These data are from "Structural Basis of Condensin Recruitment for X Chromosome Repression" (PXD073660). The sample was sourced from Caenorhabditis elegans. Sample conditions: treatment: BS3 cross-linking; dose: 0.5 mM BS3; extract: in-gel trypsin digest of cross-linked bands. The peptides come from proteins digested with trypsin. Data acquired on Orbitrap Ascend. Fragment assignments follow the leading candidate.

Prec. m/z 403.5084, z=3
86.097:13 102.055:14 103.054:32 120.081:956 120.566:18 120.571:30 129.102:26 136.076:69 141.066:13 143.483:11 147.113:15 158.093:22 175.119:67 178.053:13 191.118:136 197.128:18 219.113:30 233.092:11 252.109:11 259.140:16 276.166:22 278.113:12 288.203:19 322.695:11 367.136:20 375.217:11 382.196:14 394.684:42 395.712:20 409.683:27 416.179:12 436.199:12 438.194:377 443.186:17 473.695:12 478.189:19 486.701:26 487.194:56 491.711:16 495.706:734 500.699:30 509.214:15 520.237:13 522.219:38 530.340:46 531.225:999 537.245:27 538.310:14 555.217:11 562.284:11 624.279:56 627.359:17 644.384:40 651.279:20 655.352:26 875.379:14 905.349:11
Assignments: [(175.119, "y1+"), (276.166, "y2+"), (436.199, "y3+"), (537.245, "y4+"), (624.279, "y5+"), (409.683, "y6++"), (875.379, "y7+"), (438.194, "y7++"), (495.706, "y8++"), (531.225, "y9++"), (219.113, "b2+"), (158.093, "y1-NH3+"), (259.140, "y2-NH3+"), (486.701, "y8-H2O++"), (487.194, "y8-NH3++"), (522.219, "y9-H2O++"), (191.118, "a2+"), (252.109, "internal GH(cam)"), (367.136, "internal DGH(cam)"), (120.081, "Imm-F")]
Best candidate: FADGH(cam)STC(cam)TR [90%]
Formula: C48H73N17O18S
Precursor mass error: -0.5 ppm
Intensity explained: 83%
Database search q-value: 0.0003
Protein: Mitotic chromosome and X-chromosome-associated protein mix-1 (mix-1, Q09591)
Protein's organism: Caenorhabditis elegans
Neutral mass: 1207.503 Da
Order not shown by the fragments: none